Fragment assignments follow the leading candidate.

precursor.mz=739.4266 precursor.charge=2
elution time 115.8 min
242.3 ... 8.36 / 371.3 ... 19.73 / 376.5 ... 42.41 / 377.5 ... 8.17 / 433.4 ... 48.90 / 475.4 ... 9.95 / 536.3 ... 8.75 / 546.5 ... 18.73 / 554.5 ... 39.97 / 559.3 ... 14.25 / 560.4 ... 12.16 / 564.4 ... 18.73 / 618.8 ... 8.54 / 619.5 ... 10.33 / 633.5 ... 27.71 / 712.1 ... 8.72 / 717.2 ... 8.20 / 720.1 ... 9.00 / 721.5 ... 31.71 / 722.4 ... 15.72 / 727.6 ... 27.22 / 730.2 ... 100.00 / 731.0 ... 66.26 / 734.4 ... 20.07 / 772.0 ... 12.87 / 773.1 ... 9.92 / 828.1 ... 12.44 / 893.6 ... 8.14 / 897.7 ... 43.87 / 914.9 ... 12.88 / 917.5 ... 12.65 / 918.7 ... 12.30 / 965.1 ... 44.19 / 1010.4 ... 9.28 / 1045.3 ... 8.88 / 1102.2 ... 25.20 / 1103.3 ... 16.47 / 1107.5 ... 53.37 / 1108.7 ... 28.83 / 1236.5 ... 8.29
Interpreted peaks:
y1+	376.5
y2+	433.4
y3+	546.5
y4+	633.5
y5+	734.4
y6+	897.7
y8+	1107.5
y8++	554.5
b2+	242.3
b3+	371.3
b5-NH3+	564.4
parent-H2O++	730.2
y1+ 13C	377.5
y8+ 13C	1108.7
Shortlist:
* QLEPIYTSLGK(tmt) (99%)
Mods: a TMT 6/10/11-plex tag on K11; Formula: C65[13C]4H113N14[15N]O20; Calculated mass: 1476.8391 Da; Error: -0.3 ppm; Intensity explained: 53%; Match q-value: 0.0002; Protein match: Protein disulfide-isomerase A4 (Pdia4, P08003); Position in protein: 553-563; Species: Mus musculus; Neutral mass: 1476.839 Da

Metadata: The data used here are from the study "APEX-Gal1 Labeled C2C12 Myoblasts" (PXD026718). The sample was prepared from Mus musculus. Recorded for this sample: strain: C2C12; material: myoblast cells; treatment: APEX-galectin-1 proximity labeling; extract: streptavidin enrichment of biotinylated proteins. Digestion of the proteins employed trypsin. Fragmentation by CID; spectra measured on Orbitrap Fusion. Low-resolution MS/MS; allow 0.5 m/z on fragment masses.